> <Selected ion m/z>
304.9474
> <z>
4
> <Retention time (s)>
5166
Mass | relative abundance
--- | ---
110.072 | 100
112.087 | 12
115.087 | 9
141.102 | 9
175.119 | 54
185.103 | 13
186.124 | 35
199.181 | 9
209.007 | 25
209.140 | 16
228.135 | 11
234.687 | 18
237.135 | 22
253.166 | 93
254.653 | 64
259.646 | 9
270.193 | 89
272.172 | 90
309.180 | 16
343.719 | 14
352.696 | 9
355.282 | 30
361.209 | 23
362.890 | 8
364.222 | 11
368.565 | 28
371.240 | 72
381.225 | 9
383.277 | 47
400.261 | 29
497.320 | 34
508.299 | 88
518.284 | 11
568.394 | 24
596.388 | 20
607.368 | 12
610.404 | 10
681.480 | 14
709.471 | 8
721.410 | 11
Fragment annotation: 175.119 = y1 +R | 272.172 = y2 +P | 371.240 = y3 +V | 186.124 = y3++ | 508.299 = y4 +H | 254.653 = y4++ | 607.368 = y5 +V | 721.410 = y6 +N | 361.209 = y6++ | 368.565 = y9+++ +RIL | 270.193 = b2 +IR | 383.277 = b3 +I | 610.404 = b5 +LN | 709.471 = b6 +V | 352.696 = y6-NH3++ | 253.166 = b2-NH3 | 355.282 = a3 | 681.480 = a6 | 209.140 = internal-VH-CO | 228.135 = internal-LN | 237.135 = internal-VH | 497.320 = internal-RILN | 110.072 = H immonium | 112.087 = R-NH3 immonium
What it could be:
#1 IRILNVHVPR: high
Modifications: none | Chemical formula: C55H97N19O12 | Matched intensity: 81% | Protein match: BPI fold-containing family B member 2 (BPIFB2, Q8N4F0) | Protein positions: 69-78 | Protein's organism: Homo sapiens | Residues whose order the peaks leave open: none

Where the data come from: The sample under study is from Homo sapiens. The sample: material: stimulated saliva; extract: LysC and trypsin digest; method: nano-LC C18 reversed phase, Q Exactive HF, top12 DDA HCD. The sample was digested using trypsin. Fragmented using HCD.